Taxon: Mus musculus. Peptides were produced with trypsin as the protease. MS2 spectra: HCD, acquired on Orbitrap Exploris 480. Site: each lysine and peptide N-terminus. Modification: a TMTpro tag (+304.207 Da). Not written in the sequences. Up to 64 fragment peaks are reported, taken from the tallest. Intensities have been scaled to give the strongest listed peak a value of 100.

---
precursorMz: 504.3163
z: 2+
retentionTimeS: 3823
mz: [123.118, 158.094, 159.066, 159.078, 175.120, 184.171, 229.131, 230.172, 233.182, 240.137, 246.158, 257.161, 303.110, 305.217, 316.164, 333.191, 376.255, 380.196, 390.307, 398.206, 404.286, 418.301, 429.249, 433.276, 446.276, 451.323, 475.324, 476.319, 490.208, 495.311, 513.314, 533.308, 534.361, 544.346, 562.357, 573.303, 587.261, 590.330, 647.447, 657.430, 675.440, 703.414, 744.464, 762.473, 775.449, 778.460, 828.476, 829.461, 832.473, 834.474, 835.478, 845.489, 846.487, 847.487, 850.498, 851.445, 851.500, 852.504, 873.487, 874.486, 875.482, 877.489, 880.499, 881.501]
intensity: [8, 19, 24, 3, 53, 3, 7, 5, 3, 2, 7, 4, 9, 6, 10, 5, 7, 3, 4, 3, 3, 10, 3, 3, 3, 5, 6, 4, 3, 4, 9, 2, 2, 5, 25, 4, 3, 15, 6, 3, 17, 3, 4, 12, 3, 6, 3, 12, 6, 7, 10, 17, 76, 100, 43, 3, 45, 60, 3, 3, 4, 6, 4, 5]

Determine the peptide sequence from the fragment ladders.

Precursor: m/z 504.3163; charge: 2+; neutral mass: 1006.618 Da.

In the y series, reading runs from the C-terminus and begins at water plus a proton (19.018):
y1 175.120: +156.102 = R
y2 246.158: +71.038 = A
y3 333.191: +87.033 = S
y4 446.276: +113.085 = L/I
y5 533.308: +87.032 = S
y6 590.330: +57.022 = G
From the last y ion up to MH+: 417.30 = L/I with the terminal +304.21

b-ion ladder, read starting at the N-terminus, from a single proton (1.007):
b1 418.301: +417.294 = L/I with the terminal +304.21
b2 475.324: +57.023 = G
b3 562.357: +87.033 = S
b4 675.440: +113.083 = L/I
b5 762.473: +87.033 = S
Beyond the last b ion, up to the whole peptide (MH+, less water): 227.14 = a gap that could be A + R, or L/I + N, or Q + V

The peptide matched here is LGSLSAR; its mass is calculated as 1006.610 Da. Caveat: nothing in these steps tells L from I.

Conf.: 99%
Fragment ions: y1-NH3 (158.094), y1 (175.120), y2-NH3 (229.131), y2 (246.158), cleaved tag (305.217), y3-NH3 (316.164), y3 (333.191), a1 (390.307), b1 (418.301), y4-NH3 (429.249), y4 (446.276), b2 (475.324), precursor-H2O 2+ (495.311), y5 (533.308), a3 (534.361), b3-H2O (544.346), b3 (562.357), y6-NH3 (573.303), y6 (590.330), a4 (647.447), b4-H2O (657.430), b4 (675.440), b5-H2O (744.464), b5 (762.473)